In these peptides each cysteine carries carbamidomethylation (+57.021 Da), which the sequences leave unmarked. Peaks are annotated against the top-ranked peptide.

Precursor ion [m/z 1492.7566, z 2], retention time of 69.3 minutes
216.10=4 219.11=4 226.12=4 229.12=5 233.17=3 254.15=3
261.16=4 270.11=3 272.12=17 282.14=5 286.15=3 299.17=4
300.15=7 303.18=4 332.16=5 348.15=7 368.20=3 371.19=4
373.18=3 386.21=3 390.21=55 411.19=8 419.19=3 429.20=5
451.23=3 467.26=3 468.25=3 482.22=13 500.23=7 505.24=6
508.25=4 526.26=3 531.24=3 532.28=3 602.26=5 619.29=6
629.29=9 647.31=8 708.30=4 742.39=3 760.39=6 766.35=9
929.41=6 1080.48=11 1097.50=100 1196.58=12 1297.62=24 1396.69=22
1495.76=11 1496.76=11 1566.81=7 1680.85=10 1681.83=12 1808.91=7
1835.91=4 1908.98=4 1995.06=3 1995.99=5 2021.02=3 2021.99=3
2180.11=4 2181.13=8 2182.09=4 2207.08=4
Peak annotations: internal-SQ (216.10), internal-VE (229.12), internal-FL-CO (233.17), internal-FL (261.16), y2-NH3 (286.15), y2 (303.18), internal-PAY (332.16), y3-NH3 (373.18), y3 (390.21), y4 (505.24), y5 (619.29), internal-PAYFND (708.30), y6 (766.35), y7 (929.41), y9-NH3 (1080.48), y9 (1097.50), y10 (1196.58), y11 (1297.62), y12 (1396.69), y13 (1495.76), y13 iso1 (1496.76), y14 (1566.81), y15 (1680.85)
Best match: EIAEKFLGSTVENAVVTVPAYFNDSQR [almost certain, 99%]
Modified residues: none; Elemental formula: C133H206N34O44; Mass error: +2.0 ppm; Explained intensity: 60%; Bond coverage: 13 of 26; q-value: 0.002; Measured neutral mass: 2983.499 Da

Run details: Peptides were produced with trypsin as the protease. The peptide ions were fragmented by HCD.